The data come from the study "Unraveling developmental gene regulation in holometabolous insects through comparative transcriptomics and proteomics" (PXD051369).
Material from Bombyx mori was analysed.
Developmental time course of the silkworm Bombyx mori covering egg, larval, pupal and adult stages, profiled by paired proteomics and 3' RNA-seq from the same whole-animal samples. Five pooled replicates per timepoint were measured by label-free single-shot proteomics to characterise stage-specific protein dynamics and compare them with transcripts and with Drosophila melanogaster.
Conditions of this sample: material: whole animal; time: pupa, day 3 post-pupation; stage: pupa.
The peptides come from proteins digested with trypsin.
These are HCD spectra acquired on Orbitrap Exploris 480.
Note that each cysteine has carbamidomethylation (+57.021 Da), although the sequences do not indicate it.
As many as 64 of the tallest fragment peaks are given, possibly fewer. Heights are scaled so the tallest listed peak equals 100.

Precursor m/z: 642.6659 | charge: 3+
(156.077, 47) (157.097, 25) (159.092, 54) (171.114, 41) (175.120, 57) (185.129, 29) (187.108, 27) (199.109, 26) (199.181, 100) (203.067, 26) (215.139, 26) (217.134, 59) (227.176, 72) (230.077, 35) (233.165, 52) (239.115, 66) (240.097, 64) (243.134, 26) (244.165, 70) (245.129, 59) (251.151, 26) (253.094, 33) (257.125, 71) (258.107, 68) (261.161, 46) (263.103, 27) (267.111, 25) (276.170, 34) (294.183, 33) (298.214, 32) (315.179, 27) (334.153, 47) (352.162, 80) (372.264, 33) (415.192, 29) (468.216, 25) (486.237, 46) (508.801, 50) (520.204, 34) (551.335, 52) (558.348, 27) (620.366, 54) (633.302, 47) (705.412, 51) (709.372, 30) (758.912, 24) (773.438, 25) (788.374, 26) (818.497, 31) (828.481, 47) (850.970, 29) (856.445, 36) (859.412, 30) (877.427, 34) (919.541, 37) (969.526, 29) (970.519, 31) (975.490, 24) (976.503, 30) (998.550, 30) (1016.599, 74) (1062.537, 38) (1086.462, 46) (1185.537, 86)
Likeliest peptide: [+42.0106]-SQFDVSGFPTIFWKPK 90%
Mods: acetylation on the N-terminus; Molecular formula: C94H132N20O24; Calculated monoisotopic mass: 1924.9723 Da; Intensity explained: 23%; Backbone bonds with an ion: 9 of 15; Protein: Protein disulfide-isomerase (erp57, Q587N3); Taxon: Bombyx mori; Neutral mass: 1924.976 Da; Residues whose order the peaks leave open: S1-Q2, F3-D4, V5-F8, P15-K16
Assignments: y8 1016.60; y2 244.17; b2 258.11; b2-18 240.10; W immonium 159.09; y5 705.41; y8^2 508.80; y7 919.54; b4 520.20; y3 372.26; y6 818.50; y4 558.35; internal PTIFWK 773.44